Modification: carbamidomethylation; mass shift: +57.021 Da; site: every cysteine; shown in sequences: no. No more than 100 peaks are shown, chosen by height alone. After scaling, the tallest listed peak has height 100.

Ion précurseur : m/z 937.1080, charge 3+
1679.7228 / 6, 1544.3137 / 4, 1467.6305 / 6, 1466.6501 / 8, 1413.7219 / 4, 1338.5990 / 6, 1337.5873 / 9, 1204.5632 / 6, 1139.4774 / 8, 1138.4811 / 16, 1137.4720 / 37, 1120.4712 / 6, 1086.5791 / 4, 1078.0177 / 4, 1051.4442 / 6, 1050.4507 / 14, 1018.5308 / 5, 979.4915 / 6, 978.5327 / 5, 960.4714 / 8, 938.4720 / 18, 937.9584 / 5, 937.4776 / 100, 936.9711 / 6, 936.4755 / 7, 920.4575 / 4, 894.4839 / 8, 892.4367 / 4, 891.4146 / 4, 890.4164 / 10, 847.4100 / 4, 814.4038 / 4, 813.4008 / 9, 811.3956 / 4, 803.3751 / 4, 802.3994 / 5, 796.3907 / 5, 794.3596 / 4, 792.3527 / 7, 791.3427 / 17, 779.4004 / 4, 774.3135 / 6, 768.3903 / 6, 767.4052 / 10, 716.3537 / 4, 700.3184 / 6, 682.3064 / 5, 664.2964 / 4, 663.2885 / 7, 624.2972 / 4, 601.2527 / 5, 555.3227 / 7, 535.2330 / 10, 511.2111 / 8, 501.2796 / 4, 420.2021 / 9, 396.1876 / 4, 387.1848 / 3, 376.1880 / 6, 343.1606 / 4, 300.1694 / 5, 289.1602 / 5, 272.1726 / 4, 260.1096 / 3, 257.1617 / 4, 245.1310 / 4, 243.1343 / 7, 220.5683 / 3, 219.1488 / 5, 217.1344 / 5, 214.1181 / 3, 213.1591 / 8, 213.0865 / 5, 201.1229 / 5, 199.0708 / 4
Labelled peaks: 201.1229 = int. SI, 213.1591 = b2, 214.1181 = int. GGV, 289.1602 = y2, 343.1606 = int. GGVE, 376.1880 = int. DIF, 420.2021 = y3, 535.2330 = y4, 663.2885 = y5, 664.2964 = y5+i, 682.3064 = b7-H2O, 700.3184 = b7, 774.3135 = y6-NH3, 791.3427 = y6, 792.3527 = y6+i, 813.4008 = b8, 814.4038 = b8+i, 890.4164 = y7, 891.4146 = y7+i, 960.4714 = b9, 1050.4507 = y8, 1120.4712 = y9-NH3, 1137.4720 = y9, 1138.4811 = y9+i, 1139.4774 = y9+2i, 1337.5873 = y11, 1338.5990 = y11+i, 1466.6501 = y12, 1679.7228 = y15
Shortlist:
#1 VIADEGDIFVAGGVESISCVQQDMNR, 0.99
Modifications: only the fixed ones
Chemical formula: C117H189N33O43S2
Theoretical neutral mass: 2808.3058 Da
Precursor error: -1.3 ppm
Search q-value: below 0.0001
Species: Cupriavidus metallidurans
Observed mass: 2808.302 Da
Order not shown by the fragments: V1-I2, A3-D7, V10-A11, G12-V14, S16-I17, N25-R26

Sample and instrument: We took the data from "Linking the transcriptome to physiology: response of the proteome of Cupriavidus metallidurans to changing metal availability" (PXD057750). Sample origin: Cupriavidus metallidurans CH34. Experimental condition: medium: Tris-buffered mineral salt medium with sodium gluconate. Protein digestion was performed with trypsin. The measurements used Orbitrap Exploris 480 as the mass spectrometer and HCD for fragmentation.